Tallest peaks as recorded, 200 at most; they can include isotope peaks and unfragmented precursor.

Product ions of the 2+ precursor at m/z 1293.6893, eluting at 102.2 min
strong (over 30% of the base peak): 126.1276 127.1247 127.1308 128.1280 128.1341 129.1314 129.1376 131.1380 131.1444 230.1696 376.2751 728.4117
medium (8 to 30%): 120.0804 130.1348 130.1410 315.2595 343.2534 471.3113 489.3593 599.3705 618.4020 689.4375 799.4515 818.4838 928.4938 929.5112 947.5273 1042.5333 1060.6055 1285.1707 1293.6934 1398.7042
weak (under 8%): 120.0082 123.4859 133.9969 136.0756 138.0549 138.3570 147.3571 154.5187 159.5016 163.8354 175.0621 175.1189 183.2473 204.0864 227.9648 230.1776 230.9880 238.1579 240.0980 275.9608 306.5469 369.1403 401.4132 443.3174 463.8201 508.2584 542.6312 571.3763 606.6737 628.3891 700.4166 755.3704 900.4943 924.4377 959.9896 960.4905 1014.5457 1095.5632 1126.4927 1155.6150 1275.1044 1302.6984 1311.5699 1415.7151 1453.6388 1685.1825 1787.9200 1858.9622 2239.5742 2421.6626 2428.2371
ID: [TMT6plex]-LQQEAENIT[Formyl]NQLEEAELK[TMT6plex] (probable)
Modified residues: a TMT 6/10/11-plex tag on the N-terminus, formylation on T9 and a TMT 6/10/11-plex tag on K18; Precursor error: +1.9 ppm; Explained intensity: 83%; Cleavages seen: 17 of 17; Order taken from the database: none
Labelled peaks: 376.28 [y1 +K[TMT6plex]]; 489.36 [y2 +L]; 618.40 [y3 +E]; 689.44 [y4 +A]; 818.48 [y5 +E]; 947.53 [y6 +E]; 1060.61 [y7 +L]; 1302.70 [y9 +NQ]; 1787.92 [y13]; 1858.96 [y14 +A]; 343.25 [b1 +[TMT6plex]-L]; 471.31 [b2 +Q]; 599.37 [b3 +Q]; 728.41 [b4 +E]; 799.45 [b5 +A]; 928.49 [b6 +E]; 1042.53 [b7 +N]; 1155.62 [b8 +I]; 1398.70 [b10 +T[Formyl]N]; 929.51 [y6-H2O]; 315.26 [a1]; 443.32 [a2]; 571.38 [a3]; 700.42 [a4]; 900.49 [a6]; 1014.55 [a7]; 1285.17 [p-NH3^2]; 1293.69 [p^2]; 230.17 [whole tag]; 126.13 [reporter ion]; 127.12 [reporter ion]; 127.13 [reporter ion]; 128.13 [reporter ion]; 128.13 [reporter ion]; 129.13 [reporter ion]; 129.14 [reporter ion]; 130.13 [reporter ion]; 130.14 [reporter ion]; 131.14 [reporter ion]; 131.14 [reporter ion]

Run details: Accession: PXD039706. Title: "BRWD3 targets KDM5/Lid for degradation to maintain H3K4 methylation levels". The material is from Drosophila melanogaster. Peptides were produced with trypsin as the protease. Precursors were fragmented using HCD; instrument: Orbitrap Fusion.